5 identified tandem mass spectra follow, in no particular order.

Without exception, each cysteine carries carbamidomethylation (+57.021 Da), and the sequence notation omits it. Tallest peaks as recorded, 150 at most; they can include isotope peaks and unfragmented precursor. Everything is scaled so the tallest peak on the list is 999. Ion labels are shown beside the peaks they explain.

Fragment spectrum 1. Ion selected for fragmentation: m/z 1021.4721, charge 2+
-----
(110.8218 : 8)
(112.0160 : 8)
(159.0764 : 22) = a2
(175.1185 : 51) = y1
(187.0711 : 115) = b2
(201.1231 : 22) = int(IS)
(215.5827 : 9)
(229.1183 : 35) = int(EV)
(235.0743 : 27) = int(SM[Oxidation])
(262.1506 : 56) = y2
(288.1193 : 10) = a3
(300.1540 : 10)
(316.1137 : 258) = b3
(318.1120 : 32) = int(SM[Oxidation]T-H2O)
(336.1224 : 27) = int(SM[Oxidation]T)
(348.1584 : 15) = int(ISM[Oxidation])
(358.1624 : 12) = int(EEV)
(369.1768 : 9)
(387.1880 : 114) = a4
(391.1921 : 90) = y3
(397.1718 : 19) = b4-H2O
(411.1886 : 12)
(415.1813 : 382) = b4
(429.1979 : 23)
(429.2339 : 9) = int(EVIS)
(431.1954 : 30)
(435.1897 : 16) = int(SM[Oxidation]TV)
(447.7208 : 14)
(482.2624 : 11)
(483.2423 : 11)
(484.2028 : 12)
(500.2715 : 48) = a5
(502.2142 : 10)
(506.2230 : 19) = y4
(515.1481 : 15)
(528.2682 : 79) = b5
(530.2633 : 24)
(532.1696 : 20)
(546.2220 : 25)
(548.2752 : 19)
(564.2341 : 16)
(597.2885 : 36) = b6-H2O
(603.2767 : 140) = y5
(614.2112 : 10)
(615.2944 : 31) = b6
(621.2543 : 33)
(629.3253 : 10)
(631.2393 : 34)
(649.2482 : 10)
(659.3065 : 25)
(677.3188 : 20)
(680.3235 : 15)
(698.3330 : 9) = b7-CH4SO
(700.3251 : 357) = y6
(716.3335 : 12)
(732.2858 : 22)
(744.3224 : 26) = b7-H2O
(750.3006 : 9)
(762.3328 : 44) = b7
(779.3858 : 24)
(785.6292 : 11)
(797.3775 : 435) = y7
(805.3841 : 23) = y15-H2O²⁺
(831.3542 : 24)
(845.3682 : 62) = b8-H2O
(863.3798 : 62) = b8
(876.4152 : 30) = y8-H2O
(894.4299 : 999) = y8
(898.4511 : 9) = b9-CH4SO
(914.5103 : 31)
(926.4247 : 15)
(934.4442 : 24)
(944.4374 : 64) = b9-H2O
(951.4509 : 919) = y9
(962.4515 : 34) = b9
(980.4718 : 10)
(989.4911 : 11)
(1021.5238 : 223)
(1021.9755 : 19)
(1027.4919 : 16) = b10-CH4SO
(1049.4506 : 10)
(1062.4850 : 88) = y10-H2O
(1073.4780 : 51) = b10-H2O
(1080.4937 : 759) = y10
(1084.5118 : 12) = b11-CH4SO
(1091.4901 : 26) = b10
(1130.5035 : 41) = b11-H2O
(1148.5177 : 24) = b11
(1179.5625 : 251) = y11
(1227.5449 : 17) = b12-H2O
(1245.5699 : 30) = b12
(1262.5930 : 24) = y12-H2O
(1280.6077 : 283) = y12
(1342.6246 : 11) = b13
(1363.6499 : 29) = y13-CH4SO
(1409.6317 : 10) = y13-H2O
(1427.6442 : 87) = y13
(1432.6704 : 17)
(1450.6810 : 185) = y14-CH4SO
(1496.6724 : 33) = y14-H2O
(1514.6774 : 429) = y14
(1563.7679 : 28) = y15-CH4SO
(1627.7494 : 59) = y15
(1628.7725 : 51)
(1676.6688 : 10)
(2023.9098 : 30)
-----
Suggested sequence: GEEVISM[Oxidation]TVEGPPPPDESR
Assignment confidence: 0.99
Could also be: none found
Molecular formula: C85H136N22O34S

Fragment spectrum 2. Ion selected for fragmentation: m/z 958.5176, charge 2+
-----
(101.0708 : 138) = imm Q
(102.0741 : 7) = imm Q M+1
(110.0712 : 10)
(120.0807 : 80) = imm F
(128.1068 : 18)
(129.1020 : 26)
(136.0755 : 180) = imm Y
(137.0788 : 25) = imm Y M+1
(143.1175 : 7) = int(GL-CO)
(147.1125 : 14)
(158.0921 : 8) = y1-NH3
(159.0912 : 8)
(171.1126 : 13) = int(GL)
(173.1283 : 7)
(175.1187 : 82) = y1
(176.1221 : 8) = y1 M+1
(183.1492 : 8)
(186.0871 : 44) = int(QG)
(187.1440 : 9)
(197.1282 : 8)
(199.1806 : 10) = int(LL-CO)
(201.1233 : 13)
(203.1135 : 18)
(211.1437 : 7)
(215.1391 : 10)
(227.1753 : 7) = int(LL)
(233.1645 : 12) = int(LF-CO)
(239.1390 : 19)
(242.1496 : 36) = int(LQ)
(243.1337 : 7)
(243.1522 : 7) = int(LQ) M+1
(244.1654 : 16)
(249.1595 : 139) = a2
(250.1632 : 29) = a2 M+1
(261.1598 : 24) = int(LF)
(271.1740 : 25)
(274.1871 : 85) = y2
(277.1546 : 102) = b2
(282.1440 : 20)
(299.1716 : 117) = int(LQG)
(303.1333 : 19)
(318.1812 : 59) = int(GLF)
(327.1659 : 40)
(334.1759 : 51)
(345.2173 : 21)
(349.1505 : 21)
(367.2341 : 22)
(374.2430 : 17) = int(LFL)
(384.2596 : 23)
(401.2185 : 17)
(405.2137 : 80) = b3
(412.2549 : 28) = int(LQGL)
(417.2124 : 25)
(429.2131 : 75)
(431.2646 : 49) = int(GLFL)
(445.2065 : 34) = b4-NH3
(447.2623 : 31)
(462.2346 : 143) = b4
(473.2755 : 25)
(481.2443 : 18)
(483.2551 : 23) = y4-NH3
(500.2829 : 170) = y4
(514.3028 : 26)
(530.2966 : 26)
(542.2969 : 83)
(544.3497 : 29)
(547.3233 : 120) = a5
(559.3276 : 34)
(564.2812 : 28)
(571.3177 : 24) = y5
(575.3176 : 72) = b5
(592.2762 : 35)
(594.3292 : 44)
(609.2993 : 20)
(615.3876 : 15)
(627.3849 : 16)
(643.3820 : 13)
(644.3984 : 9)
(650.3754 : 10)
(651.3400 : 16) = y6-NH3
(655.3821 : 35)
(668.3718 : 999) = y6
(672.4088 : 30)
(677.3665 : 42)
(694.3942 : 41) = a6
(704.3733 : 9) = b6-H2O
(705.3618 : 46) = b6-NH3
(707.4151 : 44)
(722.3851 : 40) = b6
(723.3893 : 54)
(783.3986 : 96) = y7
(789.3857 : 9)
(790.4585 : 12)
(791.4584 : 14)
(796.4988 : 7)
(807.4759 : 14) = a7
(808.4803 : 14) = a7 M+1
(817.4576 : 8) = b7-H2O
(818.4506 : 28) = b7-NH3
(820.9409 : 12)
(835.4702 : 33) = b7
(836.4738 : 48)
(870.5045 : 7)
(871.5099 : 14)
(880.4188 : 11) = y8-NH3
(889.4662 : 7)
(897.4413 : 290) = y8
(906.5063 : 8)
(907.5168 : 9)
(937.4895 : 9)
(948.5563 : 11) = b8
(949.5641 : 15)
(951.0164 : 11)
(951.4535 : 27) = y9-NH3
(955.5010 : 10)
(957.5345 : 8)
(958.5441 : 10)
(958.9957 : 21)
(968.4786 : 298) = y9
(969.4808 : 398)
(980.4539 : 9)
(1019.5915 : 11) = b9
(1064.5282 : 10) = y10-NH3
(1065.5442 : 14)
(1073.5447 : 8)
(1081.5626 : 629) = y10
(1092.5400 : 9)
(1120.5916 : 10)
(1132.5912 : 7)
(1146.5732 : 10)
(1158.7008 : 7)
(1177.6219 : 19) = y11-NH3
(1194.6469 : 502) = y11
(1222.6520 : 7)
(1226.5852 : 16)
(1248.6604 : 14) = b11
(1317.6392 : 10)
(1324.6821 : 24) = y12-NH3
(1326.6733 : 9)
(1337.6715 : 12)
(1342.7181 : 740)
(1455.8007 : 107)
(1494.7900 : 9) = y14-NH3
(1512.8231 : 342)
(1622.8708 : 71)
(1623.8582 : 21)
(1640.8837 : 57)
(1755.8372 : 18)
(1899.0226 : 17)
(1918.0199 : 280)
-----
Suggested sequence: YLQGLFLLANDPAPEVR
Assignment confidence: 0.99
Could also be: none found
Molecular formula: C89H138N22O25

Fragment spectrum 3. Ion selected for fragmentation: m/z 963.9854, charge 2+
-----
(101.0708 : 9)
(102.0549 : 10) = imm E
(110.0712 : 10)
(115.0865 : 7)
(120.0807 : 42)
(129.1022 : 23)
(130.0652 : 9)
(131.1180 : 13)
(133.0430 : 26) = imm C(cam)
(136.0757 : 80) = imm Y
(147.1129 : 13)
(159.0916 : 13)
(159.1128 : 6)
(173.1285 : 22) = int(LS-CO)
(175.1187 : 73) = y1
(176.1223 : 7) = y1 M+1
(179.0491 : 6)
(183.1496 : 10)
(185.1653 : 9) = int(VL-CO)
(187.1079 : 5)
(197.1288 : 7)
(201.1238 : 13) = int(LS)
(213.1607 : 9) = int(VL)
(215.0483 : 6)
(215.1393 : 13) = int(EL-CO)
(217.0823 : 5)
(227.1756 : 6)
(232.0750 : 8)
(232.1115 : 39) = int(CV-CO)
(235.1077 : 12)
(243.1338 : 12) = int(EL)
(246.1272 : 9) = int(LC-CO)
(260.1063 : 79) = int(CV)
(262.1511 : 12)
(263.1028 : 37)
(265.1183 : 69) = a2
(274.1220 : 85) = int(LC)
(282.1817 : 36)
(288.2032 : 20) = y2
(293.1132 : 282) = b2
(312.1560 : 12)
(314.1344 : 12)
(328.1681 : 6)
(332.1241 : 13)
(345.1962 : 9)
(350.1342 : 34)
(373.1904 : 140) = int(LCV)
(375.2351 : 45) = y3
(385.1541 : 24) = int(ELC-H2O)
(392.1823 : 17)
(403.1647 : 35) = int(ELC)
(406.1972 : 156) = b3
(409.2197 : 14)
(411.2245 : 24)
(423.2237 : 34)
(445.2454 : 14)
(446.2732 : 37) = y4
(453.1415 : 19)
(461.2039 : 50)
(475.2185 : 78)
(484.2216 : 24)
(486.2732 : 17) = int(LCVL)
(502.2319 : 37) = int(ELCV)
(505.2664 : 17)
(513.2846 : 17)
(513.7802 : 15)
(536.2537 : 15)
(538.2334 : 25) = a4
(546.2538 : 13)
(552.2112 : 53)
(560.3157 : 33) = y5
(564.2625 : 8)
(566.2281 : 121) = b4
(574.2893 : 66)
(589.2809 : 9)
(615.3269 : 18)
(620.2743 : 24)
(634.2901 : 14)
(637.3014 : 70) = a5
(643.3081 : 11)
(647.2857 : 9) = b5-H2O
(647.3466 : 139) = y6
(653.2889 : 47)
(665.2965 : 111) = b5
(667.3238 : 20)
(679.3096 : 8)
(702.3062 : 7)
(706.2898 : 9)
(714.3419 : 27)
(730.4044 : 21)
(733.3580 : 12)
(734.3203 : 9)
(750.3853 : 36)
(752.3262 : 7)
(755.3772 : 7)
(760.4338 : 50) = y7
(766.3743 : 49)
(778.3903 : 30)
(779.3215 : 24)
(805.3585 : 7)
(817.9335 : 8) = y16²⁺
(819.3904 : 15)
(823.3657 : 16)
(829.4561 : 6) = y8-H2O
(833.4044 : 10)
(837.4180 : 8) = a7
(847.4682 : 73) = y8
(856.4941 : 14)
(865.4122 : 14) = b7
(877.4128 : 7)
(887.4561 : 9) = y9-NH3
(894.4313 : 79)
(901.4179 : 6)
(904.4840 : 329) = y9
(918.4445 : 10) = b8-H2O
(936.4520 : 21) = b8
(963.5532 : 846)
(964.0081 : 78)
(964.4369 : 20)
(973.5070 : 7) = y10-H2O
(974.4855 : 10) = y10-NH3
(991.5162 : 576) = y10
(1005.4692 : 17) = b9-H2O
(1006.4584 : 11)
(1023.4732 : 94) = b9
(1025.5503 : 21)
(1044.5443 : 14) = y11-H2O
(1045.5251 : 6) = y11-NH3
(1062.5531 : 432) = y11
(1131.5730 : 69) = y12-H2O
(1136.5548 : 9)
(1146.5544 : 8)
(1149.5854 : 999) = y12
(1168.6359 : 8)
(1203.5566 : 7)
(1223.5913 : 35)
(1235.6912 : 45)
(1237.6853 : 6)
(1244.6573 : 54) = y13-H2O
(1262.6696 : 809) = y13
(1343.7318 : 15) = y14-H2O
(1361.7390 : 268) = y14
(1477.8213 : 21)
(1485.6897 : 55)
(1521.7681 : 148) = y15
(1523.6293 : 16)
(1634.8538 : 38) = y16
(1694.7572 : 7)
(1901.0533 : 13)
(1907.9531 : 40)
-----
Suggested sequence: YELCVLSASGSISNASLR
Assignment confidence: 0.99
Could also be: none found
Molecular formula: C81H135N23O29S

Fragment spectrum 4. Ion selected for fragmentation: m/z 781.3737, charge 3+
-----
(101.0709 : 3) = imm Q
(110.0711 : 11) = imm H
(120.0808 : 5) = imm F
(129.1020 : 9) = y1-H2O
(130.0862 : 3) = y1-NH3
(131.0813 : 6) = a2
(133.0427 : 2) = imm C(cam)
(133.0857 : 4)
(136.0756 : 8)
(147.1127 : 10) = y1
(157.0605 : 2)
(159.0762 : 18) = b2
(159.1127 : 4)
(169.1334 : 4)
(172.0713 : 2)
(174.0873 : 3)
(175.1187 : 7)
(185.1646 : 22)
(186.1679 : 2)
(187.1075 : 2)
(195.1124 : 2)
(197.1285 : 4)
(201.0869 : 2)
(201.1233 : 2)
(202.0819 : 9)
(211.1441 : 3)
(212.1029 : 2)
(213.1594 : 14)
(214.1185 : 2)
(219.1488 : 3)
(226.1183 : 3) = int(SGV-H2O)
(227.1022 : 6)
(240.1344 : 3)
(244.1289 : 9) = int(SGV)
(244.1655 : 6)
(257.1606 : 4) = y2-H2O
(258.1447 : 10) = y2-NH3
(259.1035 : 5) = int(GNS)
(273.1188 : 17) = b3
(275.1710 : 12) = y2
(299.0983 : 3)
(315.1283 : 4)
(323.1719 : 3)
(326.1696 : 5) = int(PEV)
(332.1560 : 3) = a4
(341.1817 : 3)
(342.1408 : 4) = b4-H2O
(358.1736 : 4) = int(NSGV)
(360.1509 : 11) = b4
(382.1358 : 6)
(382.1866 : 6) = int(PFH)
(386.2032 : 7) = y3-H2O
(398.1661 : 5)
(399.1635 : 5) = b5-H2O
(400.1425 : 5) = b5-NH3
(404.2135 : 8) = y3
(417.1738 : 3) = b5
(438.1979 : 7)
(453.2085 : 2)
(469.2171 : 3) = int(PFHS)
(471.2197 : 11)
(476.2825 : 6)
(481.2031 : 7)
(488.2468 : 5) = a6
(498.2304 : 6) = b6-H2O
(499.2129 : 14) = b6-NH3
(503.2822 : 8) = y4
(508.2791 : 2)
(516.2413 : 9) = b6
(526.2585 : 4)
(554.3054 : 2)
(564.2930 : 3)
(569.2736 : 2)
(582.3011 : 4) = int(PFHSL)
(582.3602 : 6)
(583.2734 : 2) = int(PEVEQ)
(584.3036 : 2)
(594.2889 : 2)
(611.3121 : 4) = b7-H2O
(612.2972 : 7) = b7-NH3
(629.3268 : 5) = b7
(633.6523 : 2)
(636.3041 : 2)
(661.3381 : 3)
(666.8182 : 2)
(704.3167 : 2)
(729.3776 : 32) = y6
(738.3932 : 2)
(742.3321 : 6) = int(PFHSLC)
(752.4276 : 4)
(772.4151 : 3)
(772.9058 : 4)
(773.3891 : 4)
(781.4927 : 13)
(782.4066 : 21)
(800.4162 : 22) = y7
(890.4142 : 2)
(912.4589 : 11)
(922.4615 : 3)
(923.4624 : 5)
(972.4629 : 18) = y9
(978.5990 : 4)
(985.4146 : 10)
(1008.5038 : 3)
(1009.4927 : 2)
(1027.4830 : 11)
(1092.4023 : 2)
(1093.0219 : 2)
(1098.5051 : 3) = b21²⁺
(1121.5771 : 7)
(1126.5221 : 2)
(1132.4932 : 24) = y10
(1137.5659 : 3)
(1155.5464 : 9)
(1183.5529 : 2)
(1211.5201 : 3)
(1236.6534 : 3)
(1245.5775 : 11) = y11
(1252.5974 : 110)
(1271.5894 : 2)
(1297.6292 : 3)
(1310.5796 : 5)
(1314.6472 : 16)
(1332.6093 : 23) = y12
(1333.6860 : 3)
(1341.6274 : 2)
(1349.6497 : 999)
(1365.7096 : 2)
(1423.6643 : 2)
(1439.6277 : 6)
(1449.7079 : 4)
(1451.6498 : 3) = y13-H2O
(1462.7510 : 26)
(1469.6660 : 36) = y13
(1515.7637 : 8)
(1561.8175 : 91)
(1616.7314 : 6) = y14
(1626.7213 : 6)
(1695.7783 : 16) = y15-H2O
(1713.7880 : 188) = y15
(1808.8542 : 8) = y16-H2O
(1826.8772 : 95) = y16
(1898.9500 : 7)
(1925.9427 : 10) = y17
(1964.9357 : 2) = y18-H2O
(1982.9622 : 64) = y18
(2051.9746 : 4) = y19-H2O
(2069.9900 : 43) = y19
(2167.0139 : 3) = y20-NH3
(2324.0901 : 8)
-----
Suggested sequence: TGNSGVIPFHSLCGDAPEVEQK
Assignment confidence: 0.99
Could also be: none found
Molecular formula: C100H156N28O35S

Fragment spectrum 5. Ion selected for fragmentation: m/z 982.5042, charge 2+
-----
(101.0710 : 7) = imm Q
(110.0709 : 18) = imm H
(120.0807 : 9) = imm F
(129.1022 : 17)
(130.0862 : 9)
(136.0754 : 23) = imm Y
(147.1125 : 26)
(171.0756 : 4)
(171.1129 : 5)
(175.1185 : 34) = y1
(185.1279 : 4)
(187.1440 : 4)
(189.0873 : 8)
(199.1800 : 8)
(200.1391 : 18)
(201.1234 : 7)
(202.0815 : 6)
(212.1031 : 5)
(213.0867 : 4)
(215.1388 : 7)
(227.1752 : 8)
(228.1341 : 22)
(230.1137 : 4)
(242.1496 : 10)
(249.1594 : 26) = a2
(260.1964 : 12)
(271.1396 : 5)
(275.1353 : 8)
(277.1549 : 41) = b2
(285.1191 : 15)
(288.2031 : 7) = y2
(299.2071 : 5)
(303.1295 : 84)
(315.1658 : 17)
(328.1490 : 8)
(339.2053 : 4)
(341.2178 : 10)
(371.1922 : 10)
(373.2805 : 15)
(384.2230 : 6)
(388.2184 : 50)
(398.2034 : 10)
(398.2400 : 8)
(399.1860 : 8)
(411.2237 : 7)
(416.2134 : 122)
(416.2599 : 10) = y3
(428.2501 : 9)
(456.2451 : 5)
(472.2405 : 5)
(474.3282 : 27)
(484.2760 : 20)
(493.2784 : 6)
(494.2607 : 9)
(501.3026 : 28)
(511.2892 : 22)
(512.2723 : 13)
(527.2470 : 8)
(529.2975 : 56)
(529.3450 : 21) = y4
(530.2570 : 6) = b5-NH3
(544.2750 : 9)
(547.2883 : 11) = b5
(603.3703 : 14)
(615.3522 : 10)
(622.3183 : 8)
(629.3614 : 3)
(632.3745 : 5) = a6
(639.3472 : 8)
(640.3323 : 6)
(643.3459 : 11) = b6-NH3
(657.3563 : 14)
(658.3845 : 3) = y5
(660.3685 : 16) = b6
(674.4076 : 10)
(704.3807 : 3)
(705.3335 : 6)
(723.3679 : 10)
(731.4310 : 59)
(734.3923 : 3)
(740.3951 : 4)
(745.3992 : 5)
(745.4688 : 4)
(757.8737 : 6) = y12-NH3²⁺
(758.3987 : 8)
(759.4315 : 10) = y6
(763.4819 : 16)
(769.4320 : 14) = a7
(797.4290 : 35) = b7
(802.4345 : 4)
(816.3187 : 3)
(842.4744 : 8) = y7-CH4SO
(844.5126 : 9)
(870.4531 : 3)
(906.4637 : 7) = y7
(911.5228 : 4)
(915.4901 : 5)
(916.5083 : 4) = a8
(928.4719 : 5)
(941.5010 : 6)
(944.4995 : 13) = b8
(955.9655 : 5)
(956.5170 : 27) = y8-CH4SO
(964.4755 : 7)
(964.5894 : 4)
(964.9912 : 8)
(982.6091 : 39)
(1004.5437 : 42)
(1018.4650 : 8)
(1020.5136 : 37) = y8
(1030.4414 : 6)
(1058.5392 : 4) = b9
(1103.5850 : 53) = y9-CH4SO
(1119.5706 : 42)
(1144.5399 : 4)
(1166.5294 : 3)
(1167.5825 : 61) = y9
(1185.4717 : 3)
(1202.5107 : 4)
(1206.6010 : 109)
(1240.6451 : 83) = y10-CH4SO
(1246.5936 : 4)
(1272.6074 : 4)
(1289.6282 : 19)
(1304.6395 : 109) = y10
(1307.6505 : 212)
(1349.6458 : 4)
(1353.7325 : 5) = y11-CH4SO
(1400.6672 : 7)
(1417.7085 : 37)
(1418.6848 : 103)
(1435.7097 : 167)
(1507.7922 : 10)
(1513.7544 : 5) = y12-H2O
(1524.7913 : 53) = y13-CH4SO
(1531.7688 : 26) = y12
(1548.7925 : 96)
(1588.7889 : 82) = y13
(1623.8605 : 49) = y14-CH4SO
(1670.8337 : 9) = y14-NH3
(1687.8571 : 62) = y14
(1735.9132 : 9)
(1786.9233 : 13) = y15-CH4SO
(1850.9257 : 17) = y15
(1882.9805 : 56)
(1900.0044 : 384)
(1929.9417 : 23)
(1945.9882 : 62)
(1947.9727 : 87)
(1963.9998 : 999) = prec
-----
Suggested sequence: LYVGNLHFNM[Oxidation]TELQLR
Assignment confidence: 0.99
Could also be: none found
Molecular formula: C88H138N24O25S
Apparently also in the isolation window: TSNLLQTSDCLGAETLIK, 2+, precursor 982.50. Ions: 147.1125 -> y1; 189.0873 -> b2; 260.1964 -> y2; 303.1295 -> b3; 373.2805 -> y3; 416.2134 -> b4; 474.3282 -> y4; 529.2975 -> b5; 603.3703 -> y5; 657.3563 -> b6; 674.4076 -> y6; 731.4310 -> y7; 758.3987 -> b7; 844.5126 -> y8; 1004.5437 -> y9; 1119.5706 -> y10; 1206.6010 -> y11; 1307.6505 -> y12; 1435.7097 -> y13; 1548.7925 -> y14

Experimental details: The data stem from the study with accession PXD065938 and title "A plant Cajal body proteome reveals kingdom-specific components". The sample was prepared from Nicotiana benthamiana. The peptides result from digestion with trypsin. Fragment peaks have been charge-reduced to 1+ wherever their charge could be determined.